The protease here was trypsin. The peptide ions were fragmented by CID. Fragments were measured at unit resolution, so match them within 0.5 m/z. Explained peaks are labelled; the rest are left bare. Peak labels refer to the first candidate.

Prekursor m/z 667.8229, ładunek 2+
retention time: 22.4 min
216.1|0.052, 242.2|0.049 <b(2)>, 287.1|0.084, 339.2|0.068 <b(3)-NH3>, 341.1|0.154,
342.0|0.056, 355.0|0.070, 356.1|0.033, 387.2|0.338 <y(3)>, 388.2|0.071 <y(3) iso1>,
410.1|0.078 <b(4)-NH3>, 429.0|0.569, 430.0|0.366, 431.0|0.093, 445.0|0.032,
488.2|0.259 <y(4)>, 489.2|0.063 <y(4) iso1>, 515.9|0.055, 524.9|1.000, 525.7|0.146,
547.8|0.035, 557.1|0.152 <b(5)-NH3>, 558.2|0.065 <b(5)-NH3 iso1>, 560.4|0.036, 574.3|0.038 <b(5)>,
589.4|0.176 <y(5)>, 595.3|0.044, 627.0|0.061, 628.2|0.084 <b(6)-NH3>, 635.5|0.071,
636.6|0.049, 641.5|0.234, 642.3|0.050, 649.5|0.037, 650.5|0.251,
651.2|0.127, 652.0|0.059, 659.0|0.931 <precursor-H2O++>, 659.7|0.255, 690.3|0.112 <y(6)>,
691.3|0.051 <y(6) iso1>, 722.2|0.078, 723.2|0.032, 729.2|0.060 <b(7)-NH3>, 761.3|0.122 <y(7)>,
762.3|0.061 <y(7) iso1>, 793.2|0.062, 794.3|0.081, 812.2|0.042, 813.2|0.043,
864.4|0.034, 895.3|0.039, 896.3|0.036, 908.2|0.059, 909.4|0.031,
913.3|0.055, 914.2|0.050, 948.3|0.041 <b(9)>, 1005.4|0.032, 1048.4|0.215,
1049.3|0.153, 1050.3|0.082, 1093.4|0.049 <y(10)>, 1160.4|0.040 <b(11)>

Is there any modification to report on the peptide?
Yes. To report: oxidation on M5.

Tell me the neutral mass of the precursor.
First m/z − 1.00728, then × 2: 1333.631 Da.

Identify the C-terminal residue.
The residue is arginine (R).

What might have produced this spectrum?
QLNAM(ox)ATTTPDR [almost certain, 99%]

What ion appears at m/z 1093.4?
m/z 1093.4, ion y(10), the last 10 residues (NAMATTTPDR), charge 1+.

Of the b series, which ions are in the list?
b2, b5, b9 and b11.